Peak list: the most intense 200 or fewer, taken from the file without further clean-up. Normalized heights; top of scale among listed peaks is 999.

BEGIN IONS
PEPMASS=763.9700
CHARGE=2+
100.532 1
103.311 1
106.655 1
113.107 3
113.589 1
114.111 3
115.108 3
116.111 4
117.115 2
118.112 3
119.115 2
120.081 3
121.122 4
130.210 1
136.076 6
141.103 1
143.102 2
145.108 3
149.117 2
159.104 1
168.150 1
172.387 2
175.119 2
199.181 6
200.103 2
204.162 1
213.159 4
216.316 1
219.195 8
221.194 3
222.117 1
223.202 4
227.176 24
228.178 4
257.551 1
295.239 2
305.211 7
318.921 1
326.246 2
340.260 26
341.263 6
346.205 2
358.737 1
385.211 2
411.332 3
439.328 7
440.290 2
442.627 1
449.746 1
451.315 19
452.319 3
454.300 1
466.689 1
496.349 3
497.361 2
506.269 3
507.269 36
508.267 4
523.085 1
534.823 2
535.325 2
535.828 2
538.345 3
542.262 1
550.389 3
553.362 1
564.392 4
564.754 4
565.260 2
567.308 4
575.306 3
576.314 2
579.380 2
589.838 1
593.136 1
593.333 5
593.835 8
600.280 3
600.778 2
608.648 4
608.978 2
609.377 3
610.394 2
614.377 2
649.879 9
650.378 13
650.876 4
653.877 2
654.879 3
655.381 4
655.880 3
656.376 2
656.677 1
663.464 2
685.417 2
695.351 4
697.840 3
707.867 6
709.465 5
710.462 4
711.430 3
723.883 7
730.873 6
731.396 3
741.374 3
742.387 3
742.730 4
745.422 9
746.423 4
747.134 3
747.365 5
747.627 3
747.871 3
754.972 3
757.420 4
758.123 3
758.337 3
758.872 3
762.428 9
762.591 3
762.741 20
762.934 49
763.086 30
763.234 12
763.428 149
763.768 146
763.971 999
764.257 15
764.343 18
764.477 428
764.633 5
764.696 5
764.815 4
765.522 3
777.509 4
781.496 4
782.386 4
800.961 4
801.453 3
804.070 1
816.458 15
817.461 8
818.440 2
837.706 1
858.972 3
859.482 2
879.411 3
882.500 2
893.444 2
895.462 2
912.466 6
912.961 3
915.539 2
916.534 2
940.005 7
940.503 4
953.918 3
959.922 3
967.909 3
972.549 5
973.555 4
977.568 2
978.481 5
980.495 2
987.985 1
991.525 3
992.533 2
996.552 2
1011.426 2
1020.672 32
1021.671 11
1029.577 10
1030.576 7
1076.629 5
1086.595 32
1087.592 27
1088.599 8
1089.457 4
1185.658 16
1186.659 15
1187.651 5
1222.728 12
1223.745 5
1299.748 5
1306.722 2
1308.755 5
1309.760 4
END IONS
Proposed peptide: (+304.21)-SDPLFIVK(+304.21)
Conf.: 0.85
Modifications: an iTRAQ 8-plex tag on the N-terminus and an iTRAQ 8-plex tag on K8 | Elemental formula: C58[13C]14H119N15[15N]2O18 | Explained intensity: 59% | Bond coverage: 4 of 7 | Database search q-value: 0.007 | Source protein: Methyltransferase type 11 domain-containing protein (PTTT1_LOCUS7833, A0A8J9X1U8) | Species: Phaeodactylum tricornutum
Fragment matches:
y1	451.315
y2	550.389
y3	663.464
y6	1020.672
b2	507.269
b6	977.568
b7	1076.629
precursor-H2O++	754.972
precursor++	763.971
intact tag	305.211
reporter	113.107
reporter	114.111
reporter	115.108
reporter	116.111
reporter	117.115
reporter	118.112
reporter	119.115
reporter	121.122
y1 isotope	452.319
precursor++ isotope	764.477
y6 isotope	1021.671

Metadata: Sampled organism(s): Phaeodactylum tricornutum. Digest: trypsin. Measurements were performed with LTQ Orbitrap Velos as the instrument.